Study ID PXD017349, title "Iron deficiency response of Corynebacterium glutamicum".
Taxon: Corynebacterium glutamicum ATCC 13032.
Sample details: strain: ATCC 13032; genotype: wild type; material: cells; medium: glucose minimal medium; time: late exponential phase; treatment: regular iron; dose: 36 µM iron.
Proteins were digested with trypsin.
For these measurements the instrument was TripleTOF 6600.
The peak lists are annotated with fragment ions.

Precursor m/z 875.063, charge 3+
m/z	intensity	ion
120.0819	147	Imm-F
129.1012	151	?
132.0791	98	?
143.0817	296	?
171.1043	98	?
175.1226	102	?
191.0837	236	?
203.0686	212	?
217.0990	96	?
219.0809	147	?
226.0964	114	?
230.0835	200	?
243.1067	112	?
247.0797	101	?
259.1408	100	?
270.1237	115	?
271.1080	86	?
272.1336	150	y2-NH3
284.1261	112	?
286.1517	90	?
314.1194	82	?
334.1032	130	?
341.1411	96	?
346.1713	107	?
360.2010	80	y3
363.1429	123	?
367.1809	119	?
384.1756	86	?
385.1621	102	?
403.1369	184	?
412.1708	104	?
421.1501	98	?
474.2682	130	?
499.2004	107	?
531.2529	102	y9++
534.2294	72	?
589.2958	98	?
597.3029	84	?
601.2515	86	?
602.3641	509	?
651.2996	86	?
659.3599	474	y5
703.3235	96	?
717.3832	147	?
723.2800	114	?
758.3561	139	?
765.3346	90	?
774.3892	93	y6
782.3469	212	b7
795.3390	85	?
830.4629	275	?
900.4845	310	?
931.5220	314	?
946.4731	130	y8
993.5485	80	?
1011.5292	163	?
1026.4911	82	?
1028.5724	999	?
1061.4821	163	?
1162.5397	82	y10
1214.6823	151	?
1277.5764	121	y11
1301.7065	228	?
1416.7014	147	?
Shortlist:
- DGGFKYNPANGGPADTDATDWIANR	highly likely, 90%
Cleavages seen: 8 of 24; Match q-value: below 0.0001; Measured neutral mass: 2622.167 Da; Residues whose order the peaks leave open: D1-N7, P8-A14, A18-T19, W21-I22, A23-R25
Probable second peptide in the scan: SMDSLNQFGTQDSSVPTLDAVREK, 3+, precursor 875.75. Ions: 219.0809: b2 | 602.3641: y5 | 717.3832: y6 | 931.5220: y8 | 1028.5724: y9 | 1301.7065: y12